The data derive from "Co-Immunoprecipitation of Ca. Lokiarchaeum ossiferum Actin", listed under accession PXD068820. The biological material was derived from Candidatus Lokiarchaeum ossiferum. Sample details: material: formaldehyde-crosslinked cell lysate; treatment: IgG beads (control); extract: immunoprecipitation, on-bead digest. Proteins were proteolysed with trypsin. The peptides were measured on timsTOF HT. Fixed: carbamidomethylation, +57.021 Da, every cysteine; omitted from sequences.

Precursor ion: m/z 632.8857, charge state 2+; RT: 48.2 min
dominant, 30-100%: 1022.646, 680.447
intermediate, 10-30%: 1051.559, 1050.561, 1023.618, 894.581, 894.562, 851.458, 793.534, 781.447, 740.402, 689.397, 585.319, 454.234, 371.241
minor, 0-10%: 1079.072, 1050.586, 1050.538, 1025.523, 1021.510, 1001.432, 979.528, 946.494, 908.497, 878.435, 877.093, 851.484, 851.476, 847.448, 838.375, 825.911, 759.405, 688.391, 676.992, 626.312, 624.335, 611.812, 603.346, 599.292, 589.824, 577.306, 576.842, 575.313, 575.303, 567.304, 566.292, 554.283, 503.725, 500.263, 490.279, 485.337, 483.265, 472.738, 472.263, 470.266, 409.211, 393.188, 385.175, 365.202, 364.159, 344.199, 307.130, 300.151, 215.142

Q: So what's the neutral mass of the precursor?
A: Subtract 1.00728 from the m/z and multiply the result by 2: 1263.757 Da.

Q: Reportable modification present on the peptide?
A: No, nothing to report.

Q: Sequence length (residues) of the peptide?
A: Its length is 12 residues.

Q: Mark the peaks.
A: {"a2": 215.142, "b3": 300.151, "y3": 371.241, "b5-H2O": 454.234, "b6": 585.319, "y6": 680.447, "b8": 781.447, "y7": 793.534, "y8": 894.581, "y10": 1022.646}

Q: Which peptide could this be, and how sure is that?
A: IEGATLPVIPVR
P(correct): 99%

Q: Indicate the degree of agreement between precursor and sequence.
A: Against the calculated m/z of 632.8848, the error is +1.4 ppm.

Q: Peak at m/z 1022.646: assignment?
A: The signal at m/z 1022.646 corresponds to y10, namely the last 10 residues (GATLPVIPVR), charge 1+.